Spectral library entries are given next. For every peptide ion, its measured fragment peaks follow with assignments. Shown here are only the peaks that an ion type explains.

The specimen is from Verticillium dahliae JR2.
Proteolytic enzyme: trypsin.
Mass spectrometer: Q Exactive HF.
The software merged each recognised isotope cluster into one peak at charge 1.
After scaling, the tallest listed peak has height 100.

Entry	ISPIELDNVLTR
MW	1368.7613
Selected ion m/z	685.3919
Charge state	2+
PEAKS
102.055;2 <Imm-E> | 157.097;3 <int(SP-CO)> | 173.129;8 <a2> | 175.119;7 <y1> | 183.113;3 <b2-H2O> | 183.149;62 <int(PI-CO)> | 185.092;6 <int(SP)> | 185.165;5 <int(VL-CO)>
201.123;7 <b2> | 211.144;25 <int(PI)> | 213.161;1 <int(VL)> | 215.139;3 <int(LT)> | 229.118;1 <int(LD)> | 243.134;3 <int(IE)> | 276.167;5 <y2> | 280.166;8 <b3-H2O>
298.178;5 <b3> | 340.187;20 <int(PIE)> | 389.251;7 <y3> | 427.217;6 <int(SPIE)> | 453.272;3 <int(PIEL)> | 488.318;3 <y4> | 540.301;3 <b5> | 568.297;4 <int(PIELD)>
602.363;21 <y5> | 717.390;26 <y6> | 830.474;41 <y7> | 941.500;10 <y8-H2O> | 959.516;100 <y8> | 1072.602;30 <y9> | 1169.654;40 <y10>
P(correct): 90%

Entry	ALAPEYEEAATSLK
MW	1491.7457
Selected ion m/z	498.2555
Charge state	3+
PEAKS
129.102;32 <y1-H2O> | 130.086;15 <y1-NH3> | 136.076;100 <Imm-Y> | 141.103;12 <int(AP-CO)> | 147.113;27 <y1> | 155.082;4 <int(AT-H2O)> | 157.134;68 <a2> | 169.097;14 <int(AP)>
173.092;3 <int(AT)> | 185.129;52 <b2> | 199.108;25 <int(PE-CO)> | 201.124;4 <int(SL)> | 226.119;4 <int(AAT-H2O)> | 227.103;67 <int(PE)> | 241.080;3 <int(EE-H2O)> | 244.130;11 <int(AAT)>
256.166;6 <b3> | 259.093;4 <int(EE)> | 260.195;13 <y2> | 265.121;5 <int(EY-CO)> | 293.114;14 <int(EY)> | 298.139;14 <int(APE)> | 347.231;27 <y3> | 390.167;24 <int(PEY)>
448.276;25 <y4> | 461.206;6 <int(APEY)> | 519.208;14 <int(PEYE)> | 519.312;39 <y5> | 590.353;58 <y6> | 701.386;8 <y7-H2O> | 719.401;36 <y7> | 774.369;3 <b7>
848.432;14 <y8> | 993.475;4 <y9-H2O> | 1011.493;19 <y9> | 1140.543;4 <y10>
P(correct): 99%